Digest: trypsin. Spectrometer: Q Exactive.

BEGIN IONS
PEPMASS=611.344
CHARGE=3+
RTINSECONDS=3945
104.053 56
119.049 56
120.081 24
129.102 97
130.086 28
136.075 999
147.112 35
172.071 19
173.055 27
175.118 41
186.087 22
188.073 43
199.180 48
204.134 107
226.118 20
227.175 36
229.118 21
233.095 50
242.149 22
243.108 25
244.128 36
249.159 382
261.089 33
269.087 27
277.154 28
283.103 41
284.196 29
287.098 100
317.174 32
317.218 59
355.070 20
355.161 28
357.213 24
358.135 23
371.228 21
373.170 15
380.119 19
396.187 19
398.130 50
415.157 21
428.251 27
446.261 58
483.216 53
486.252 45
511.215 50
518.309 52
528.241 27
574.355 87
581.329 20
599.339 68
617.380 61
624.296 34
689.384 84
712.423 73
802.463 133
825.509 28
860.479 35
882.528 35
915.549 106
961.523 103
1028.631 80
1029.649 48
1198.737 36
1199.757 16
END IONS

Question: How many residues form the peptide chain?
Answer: Number of residues: 17.

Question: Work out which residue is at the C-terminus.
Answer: That is lysine (K).

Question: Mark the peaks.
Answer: y1 +K = 147.112, y2 +G = 204.134, y3 +L = 317.218, y4 +E = 446.261, y5 +K = 574.355, y6 +D = 689.384, y7 +L = 802.463, y8 +I = 915.549, y9 +L = 1028.631, y11 +GL = 1198.737, b2 +YI = 277.154, y1-H2O = 129.102, y1-NH3 = 130.086, y4-H2O = 428.251, a2 = 249.159, int. GN = 172.071, int. DG = 173.055, int. NA = 186.087, int. LL-CO = 199.180, int. LL = 227.175, int. ID = 229.118, int. AGL = 242.149, int. GNA = 243.108, int. DK = 244.128, int. GLL = 284.196, int. DGN = 287.098, int. DKE-H2O = 355.161, int. LDK = 357.213, int. DGNA = 358.135, int. KEL = 371.228, int. DKE = 373.170, int. LDKE = 486.252, immonium Y = 136.075

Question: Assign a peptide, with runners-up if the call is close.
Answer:
1. YIDGNAGLLILDKELGK (99%)
Likely co-fragmented peptide: METGWVVMLR (2+, m/z 611.31): y1 = 175.118, b2 = 261.089, y4 = 518.309, y5 = 617.380, y7 = 860.479, y8 = 961.523